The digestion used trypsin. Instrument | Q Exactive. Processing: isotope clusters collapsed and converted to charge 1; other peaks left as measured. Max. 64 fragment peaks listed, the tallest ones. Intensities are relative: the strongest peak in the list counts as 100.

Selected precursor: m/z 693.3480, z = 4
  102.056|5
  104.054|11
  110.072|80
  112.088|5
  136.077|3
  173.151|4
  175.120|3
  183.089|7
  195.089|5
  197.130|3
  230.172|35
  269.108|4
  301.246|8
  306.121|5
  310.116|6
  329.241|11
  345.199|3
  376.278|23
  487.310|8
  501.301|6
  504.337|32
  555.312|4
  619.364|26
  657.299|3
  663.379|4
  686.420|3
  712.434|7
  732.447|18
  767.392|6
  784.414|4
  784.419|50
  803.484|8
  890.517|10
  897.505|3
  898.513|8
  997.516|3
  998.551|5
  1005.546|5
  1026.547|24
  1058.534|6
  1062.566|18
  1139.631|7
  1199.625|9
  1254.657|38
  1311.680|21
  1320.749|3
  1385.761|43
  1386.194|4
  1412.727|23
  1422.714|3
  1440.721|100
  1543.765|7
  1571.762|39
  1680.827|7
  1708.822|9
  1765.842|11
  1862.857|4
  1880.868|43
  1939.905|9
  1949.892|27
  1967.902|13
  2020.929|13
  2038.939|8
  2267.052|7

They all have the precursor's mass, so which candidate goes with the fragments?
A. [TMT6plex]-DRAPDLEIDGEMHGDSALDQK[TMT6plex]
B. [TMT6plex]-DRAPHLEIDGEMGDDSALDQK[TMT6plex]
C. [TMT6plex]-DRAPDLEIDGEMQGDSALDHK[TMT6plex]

A = [TMT6plex]-DRAPDLEIDGEMHGDSALDQK[TMT6plex]. b and y ions matched: 25 for A, 14 for B and 12 for C.

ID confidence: 0.99
Peaks accounted for:
| m/z | ion |
|---|---|
| 376.278 | y1 |
| 504.337 | y2 |
| 619.364 | y3 |
| 732.447 | y4 |
| 803.484 | y5 |
| 890.517 | y6 |
| 1005.546 | y7 |
| 1062.566 | y8 |
| 1199.625 | y9 |
| 345.199 | b1 |
| 501.301 | b2 |
| 784.414 | b5 |
| 897.505 | b6 |
| 1026.547 | b7 |
| 1139.631 | b8 |
| 1254.657 | b9 |
| 1311.680 | b10 |
| 1440.721 | b11 |
| 1571.762 | b12 |
| 1708.822 | b13 |
| 1765.842 | b14 |
| 1880.868 | b15 |
| 1967.902 | b16 |
| 2038.939 | b17 |
| 2267.052 | b19 |
| 487.310 | y2-NH3 |
| 555.312 | b3-NH3 |
| 767.392 | b5-NH3 |
| 1422.714 | b11-H2O |
| 1862.857 | b15-H2O |
| 1949.892 | b16-H2O |
| 2020.929 | b17-H2O |
| 998.551 | a7 |
| 1412.727 | a11 |
| 1543.765 | a12 |
| 1680.827 | a13 |
| 1939.905 | a16 |
| 195.089 | HG internal |
| 269.108 | MH internal |
| 310.116 | HGD internal |
| 102.056 | E immonium |
| 104.054 | M immonium |
| 110.072 | H immonium |
| 112.088 | R-NH3 immonium |
| 230.172 | tag ion |